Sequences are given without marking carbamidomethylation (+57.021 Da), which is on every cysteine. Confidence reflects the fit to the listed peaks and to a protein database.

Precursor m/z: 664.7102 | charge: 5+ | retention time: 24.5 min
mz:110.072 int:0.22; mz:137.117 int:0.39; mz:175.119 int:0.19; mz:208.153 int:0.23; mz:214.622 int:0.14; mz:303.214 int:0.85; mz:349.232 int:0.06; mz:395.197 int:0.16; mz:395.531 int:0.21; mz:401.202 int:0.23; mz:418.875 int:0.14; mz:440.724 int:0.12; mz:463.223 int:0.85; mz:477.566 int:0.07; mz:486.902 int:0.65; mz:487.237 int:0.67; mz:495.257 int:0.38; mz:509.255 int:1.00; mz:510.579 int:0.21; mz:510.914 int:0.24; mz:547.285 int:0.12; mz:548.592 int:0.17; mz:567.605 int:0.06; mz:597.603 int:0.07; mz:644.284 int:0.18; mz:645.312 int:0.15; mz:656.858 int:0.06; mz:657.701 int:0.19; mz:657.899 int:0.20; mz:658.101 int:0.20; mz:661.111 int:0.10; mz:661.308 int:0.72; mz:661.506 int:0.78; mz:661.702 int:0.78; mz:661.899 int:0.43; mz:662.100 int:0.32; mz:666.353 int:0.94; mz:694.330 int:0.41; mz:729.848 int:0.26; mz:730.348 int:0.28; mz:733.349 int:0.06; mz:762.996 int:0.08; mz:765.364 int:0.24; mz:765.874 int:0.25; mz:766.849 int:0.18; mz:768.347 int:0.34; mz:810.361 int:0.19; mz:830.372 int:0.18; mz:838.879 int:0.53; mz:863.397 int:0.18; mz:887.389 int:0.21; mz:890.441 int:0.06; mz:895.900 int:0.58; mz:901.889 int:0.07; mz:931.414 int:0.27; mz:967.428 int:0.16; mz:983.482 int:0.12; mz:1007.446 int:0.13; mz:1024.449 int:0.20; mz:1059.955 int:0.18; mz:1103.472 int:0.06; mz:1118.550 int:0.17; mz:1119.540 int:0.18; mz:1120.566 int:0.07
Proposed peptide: RRDFYAAHPSADAANGSNEDRGEVADEDKR (prob. 0.99)
Chemical formula: C135H207N47O52; Precursor error: +4.5 ppm; Matched intensity: 71%; Cleavages seen: 16 of 29; From protein: Polycomb complex protein BMI-1 (BMI1, P35226); Organism: Homo sapiens; Measured neutral mass: 3318.515 Da; Order not fixed by the main ion series: R1-D3, F4-A7, P9-S10, N18-E19, D20-V24, A25-D26, E27-D28
Fragment assignments:
| m/z | ion |
|---|---|
| 110.072 | immonium H |
| 175.119 | y(1) |
| 214.622 | b(3) 2+ |
| 303.214 | y(2) |
| 401.202 | b(10) 3+ |
| 440.724 | b(7) 2+ |
| 463.223 | b(12) 3+ |
| 486.902 | b(13) 3+ |
| 487.237 | b(13) 3+ isotope |
| 509.255 | b(8) 2+ |
| 510.579 | b(14) 3+ |
| 510.914 | b(14) 3+ isotope |
| 547.285 | y(4) |
| 548.592 | b(15) 3+ |
| 567.605 | b(16) 3+ |
| 597.603 | y(16) 3+ |
| 645.312 | y(11) 2+ |
| 661.111 | precursor-H2O 5+ |
| 661.308 | precursor-NH3 5+ |
| 661.506 | precursor-NH3 5+ isotope |
| 661.702 | precursor-NH3 5+ 2nd isotope |
| 661.899 | precursor-NH3 5+ 3rd isotope |
| 694.330 | b(12) 2+ |
| 729.848 | b(13) 2+ |
| 730.348 | b(13) 2+ isotope |
| 733.349 | y(6) |
| 765.364 | b(14) 2+ |
| 766.849 | y(13) 2+ |
| 768.347 | y(22) 3+ |
| 810.361 | y(14) 2+ |
| 830.372 | y(15)-NH3 2+ |
| 838.879 | y(15) 2+ |
| 887.389 | y(16)-NH3 2+ |
| 895.900 | y(16) 2+ |
| 931.414 | y(17) 2+ |
| 1007.446 | b(19)-NH3 2+ |
| 1024.449 | y(19) 2+ |

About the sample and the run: The sample derives from Homo sapiens. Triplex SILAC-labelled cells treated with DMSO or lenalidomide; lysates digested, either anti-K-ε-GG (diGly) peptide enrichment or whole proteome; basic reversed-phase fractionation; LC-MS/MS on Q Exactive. Sample details: extract: whole proteome; method: triplex SILAC (light/medium/heavy), basic reversed-phase fractionation, Q Exactive; silac mix: light DMSO, medium lenalidomide 1 uM, heavy lenalidomide 10 uM; fraction: 12. Proteins were cut into peptides with trypsin. Frag. method: HCD.